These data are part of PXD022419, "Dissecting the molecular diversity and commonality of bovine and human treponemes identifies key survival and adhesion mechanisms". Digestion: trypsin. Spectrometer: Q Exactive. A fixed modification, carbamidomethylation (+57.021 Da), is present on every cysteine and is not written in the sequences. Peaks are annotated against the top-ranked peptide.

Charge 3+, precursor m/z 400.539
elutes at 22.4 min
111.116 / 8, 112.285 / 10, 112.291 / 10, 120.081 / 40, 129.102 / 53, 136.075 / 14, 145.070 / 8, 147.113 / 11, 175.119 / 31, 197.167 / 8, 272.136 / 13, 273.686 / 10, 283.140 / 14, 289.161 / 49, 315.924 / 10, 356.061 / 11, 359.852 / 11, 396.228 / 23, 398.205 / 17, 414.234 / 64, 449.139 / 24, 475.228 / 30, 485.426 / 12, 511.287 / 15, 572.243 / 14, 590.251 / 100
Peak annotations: {"175.119": "y1 +R", "289.161": "y2 +N", "475.228": "y4 +GE", "590.251": "y5 +D", "414.234": "b4", "511.287": "b5 +P", "272.136": "y2-17", "572.243": "y5-18", "283.140": "b3-18", "396.228": "b4-18"}
Matches:
* DGKIPVDGENR [0.99]
Mods: none | Elemental formula: C49H82N16O19 | Matched intensity: 58% | From protein: Trans-2-enoyl-CoA reductase [NADH] (fabV, S5ZPF0) | Protein positions: 324-334 | Order not shown by the fragments: D1-I4, G8-E9